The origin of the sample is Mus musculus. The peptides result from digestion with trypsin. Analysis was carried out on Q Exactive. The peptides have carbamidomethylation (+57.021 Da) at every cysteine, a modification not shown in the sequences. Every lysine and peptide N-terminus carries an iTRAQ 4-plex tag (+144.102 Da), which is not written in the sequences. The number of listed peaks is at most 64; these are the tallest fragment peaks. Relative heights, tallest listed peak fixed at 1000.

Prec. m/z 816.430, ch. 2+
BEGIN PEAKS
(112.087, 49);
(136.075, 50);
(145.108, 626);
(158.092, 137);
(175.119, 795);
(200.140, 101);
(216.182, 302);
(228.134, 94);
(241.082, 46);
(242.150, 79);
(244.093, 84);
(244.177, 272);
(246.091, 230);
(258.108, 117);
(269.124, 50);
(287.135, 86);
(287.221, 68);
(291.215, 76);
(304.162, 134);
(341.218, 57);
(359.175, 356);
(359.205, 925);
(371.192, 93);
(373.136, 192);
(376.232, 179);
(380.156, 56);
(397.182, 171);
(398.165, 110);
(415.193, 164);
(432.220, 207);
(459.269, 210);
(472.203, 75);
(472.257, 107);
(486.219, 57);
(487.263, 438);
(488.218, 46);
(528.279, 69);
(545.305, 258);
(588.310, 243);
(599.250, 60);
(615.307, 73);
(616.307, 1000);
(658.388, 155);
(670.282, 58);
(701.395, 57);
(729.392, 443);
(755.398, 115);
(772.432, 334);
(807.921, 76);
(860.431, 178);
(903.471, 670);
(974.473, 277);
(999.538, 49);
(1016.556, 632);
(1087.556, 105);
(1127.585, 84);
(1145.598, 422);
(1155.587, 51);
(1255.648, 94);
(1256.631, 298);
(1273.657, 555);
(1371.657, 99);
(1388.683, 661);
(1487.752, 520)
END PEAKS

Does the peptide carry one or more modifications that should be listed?
Nope.

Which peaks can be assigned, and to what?
175.119  y1 +R
304.162  y2 +E
432.220  y3 +Q
545.305  y4 +I
658.388  y5 +I
772.432  y6 +N
903.471  y7 +M
1016.556  y8 +I
1145.598  y9 +E
1273.657  y10 +Q
1388.683  y11 +D
244.177  b1 +V
359.205  b2 +D
487.263  b3 +Q
616.307  b4 +E
729.392  b5 +I
860.431  b6 +M
974.473  b7 +N
1087.556  b8 +I
158.092  y1-NH3
287.135  y2-NH3
415.193  y3-NH3
528.279  y4-NH3
755.398  y6-NH3
999.538  y8-NH3
1127.585  y9-H2O
1255.648  y10-H2O
1256.631  y10-NH3
1371.657  y11-NH3
216.182  a1
459.269  a3
588.310  a4
701.395  a5
807.921  p-NH3++
200.140  internal NI-CO
228.134  internal NI
242.150  internal IQ
244.093  internal DQ
246.091  internal MN
258.108  internal QE
341.218  internal NII
359.175  internal IMN
371.192  internal QEI
373.136  internal DQE
472.257  internal IMNI
486.219  internal DQEI
488.218  internal EIMN
112.087  Imm-R-NH3
145.108  cleaved tag

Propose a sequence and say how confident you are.
VDQEIMNIIQER (0.99)